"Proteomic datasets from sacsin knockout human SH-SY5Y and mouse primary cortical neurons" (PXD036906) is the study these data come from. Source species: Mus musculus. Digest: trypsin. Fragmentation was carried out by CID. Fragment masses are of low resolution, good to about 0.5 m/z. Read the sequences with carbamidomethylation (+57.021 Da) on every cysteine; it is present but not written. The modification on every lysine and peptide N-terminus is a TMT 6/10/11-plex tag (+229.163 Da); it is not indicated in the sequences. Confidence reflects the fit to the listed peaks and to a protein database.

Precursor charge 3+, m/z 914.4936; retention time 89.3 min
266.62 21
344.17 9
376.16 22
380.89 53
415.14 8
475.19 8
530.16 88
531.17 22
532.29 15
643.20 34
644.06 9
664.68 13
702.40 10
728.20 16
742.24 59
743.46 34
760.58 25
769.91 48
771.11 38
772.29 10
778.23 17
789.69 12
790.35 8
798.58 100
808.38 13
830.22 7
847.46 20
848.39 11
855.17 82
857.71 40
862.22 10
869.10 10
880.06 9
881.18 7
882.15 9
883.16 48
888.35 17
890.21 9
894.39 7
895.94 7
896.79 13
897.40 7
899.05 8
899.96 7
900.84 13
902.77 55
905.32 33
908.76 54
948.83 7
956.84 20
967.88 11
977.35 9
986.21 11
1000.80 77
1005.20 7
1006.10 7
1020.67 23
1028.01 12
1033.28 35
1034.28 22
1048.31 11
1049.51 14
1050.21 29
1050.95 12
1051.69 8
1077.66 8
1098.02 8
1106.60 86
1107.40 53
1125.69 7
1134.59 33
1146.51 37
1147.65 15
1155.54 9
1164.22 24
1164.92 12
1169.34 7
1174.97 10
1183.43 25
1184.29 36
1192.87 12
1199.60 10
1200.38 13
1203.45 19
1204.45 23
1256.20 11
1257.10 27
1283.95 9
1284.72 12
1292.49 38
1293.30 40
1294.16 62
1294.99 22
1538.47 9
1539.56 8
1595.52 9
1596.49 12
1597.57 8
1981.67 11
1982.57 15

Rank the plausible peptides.
1. NADIVYQLGPNASFFDLDRK [0.99]

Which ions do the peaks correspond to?
376.16 y1, 266.62 y2^2+, 380.89 y4^2+, 1169.34 y7, 769.91 y11^2+, 798.58 y12^2+, 855.17 y13^2+, 1000.80 y15^2+, 1050.21 y16^2+, 1106.60 y17^2+, 1164.22 y18^2+, 1199.60 y19^2+, 344.17 b1, 415.14 b2, 530.16 b3, 643.20 b4, 742.24 b5, 905.32 b6, 1033.28 b7, 1146.51 b8, 1203.45 b9, 1048.31 b17^2+, 1183.43 b19^2+, 475.19 y10-18^3+, 888.35 b6-17, 1174.97 b19-17^2+ or b19-18^2+, 531.17 b3 iso1, 644.06 b4 iso1, 1034.28 b7 iso1, 1147.65 b8 iso1

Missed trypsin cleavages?
The chain stayed uncut after R19, which makes 1.

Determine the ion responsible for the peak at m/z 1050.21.
The annotation at m/z 1050.21 is y16^2+, which stands for the last 16 residues (VYQLGPNASFFDLDRK), charge 2+.

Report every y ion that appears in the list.
y1, y2, y4, y7, y11, y12, y13, y15, y16, y17, y18 and y19.